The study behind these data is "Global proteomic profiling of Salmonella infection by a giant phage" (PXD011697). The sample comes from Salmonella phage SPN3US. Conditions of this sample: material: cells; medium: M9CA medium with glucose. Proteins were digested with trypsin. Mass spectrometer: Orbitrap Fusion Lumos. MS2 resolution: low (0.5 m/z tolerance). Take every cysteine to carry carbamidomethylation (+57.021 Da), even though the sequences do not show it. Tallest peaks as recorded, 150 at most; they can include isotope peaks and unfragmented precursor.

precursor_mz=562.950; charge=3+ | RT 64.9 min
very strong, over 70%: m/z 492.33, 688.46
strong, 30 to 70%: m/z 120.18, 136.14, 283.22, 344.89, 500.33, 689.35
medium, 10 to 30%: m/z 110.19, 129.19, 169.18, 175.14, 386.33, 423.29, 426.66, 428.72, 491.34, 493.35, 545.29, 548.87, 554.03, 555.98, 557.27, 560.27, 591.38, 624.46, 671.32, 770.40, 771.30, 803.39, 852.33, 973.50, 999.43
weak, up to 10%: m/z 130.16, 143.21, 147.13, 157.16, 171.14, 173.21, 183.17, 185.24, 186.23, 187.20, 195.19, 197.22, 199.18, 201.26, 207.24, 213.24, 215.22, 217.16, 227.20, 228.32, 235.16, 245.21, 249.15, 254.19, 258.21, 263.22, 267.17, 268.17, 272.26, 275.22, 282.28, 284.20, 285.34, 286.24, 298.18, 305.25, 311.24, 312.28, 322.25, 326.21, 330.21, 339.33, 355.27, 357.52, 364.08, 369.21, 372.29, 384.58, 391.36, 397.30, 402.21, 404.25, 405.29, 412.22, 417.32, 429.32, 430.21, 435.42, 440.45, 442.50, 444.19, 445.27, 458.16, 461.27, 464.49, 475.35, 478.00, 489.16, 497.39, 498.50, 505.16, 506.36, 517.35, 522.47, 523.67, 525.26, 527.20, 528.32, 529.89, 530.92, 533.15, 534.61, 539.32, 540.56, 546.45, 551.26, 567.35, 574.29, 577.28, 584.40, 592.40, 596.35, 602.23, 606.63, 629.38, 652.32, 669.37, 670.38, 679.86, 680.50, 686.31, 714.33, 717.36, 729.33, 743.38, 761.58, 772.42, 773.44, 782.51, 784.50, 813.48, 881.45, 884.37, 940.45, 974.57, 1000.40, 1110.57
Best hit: FYEHHGIDPVGIFR
Probability correct: 0.99
Other possibilities: none
PTMs: none
Chemical formula: C80H111N21O20
Explained intensity: 52%
Cleavages seen: 12 of 13
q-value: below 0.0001
Precursor neutral mass: 1685.828 Da
Ions assigned: 688.46 y6, 492.33 y4, 120.18 imm F, 500.33 b8²⁺, 283.22 a2, 136.14 imm Y, 344.89 y6²⁺, 689.35 y6 iso1, 591.38 y5, 555.98 y10²⁺, 999.43 b8, 110.19 imm H, 548.87 b9²⁺, 770.40 y13²⁺, 175.14 y1, 973.50 y9, 803.39 y7, 386.33 b6²⁺, 671.32 y6-NH3, 624.46 y11²⁺, 493.35 y4 iso1, 491.34 b8-H2O²⁺, 557.27 prec-H2O³⁺, 311.24 b2, 679.86 y12-H2O²⁺, 322.25 y2, 577.28 b4, 714.33 b5, 884.37 b7, 592.40 y5 iso1, 1110.57 y10, 1000.40 b8 iso1, 974.57 y9 iso1, 412.22 a3